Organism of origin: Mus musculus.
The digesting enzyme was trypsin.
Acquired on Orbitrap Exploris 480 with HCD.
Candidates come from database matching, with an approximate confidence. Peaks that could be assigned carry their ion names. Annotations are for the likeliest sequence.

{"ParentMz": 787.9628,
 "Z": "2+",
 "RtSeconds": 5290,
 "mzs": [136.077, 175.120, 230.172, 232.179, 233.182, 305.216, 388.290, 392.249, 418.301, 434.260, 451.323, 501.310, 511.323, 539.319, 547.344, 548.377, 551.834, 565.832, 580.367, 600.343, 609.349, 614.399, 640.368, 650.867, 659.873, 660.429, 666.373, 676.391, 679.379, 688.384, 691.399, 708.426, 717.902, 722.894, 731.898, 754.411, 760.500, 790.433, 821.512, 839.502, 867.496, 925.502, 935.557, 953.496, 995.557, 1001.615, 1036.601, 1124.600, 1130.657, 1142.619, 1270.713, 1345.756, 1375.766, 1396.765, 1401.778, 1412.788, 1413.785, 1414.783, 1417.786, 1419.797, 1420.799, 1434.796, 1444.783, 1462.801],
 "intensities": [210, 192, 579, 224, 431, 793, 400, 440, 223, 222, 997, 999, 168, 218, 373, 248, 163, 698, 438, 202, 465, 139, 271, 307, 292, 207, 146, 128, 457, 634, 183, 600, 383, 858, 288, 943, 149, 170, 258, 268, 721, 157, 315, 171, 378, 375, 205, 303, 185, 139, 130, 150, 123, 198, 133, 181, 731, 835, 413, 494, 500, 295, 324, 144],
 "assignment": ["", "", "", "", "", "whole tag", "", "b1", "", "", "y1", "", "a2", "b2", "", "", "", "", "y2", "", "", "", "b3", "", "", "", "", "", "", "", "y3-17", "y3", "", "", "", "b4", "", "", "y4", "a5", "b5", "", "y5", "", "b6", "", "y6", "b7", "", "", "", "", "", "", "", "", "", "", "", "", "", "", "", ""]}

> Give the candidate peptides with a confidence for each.
[TMTpro]-SFTNIQEK[TMTpro]
Match confidence: confident

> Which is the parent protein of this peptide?
Distal membrane-arm assembly complex protein 2 (Dmac2, Q9D7K5), residues 73 to 80.

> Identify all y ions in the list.
y1, y2, y3, y4, y5 and y6.

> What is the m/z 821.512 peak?
m/z 821.512, ion y4, the last 4 residues (IQEK), charge 1+.